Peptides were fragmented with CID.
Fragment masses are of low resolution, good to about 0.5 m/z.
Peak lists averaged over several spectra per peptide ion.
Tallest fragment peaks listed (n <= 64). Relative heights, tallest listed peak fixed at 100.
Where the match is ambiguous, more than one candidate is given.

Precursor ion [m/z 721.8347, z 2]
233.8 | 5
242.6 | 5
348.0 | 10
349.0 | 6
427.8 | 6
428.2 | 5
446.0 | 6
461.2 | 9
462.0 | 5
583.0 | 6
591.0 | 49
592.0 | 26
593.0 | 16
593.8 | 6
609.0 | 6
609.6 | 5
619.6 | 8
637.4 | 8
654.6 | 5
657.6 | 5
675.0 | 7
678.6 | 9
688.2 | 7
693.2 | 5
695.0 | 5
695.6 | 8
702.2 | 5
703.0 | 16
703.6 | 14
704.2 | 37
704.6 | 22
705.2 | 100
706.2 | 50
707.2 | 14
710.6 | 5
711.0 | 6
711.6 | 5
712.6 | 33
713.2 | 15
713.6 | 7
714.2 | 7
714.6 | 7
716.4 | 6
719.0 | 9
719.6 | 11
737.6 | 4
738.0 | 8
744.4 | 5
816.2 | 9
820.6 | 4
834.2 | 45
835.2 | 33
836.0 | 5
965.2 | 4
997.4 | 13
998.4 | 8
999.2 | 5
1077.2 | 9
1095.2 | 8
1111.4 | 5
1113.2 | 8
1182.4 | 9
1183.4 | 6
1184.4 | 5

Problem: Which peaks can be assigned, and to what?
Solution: y3 = 348.0; y4 = 461.2; y6 = 705.2; y7 = 834.2; y8 = 997.4; y9 = 1111.4; y10 = 1182.4; b4 = 446.0; b5 = 609.0; b6 = 738.0; b9 = 1095.2; y6-NH3 = 688.2; y7-H2O = 816.2; b5-H2O = 591.0; b8-NH3 = 965.2; prec-H2O++ = 712.6; y6 13C = 706.2; y8 13C = 998.4; y10 13C = 1183.4

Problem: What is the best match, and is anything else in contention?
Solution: EMANYEPFLNSK
Confidence: high
Other contenders: none

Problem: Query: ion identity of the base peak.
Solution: At m/z 705.2: y6, corresponding to the last 6 residues (PFLNSK), charge 1+.

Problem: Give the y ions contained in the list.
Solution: y3, y4, y6, y7, y8, y9 and y10.

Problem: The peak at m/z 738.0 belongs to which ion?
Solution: The peak at m/z 738.0 comes from b6, that is, the first 6 residues (EMANYE), charge 1+.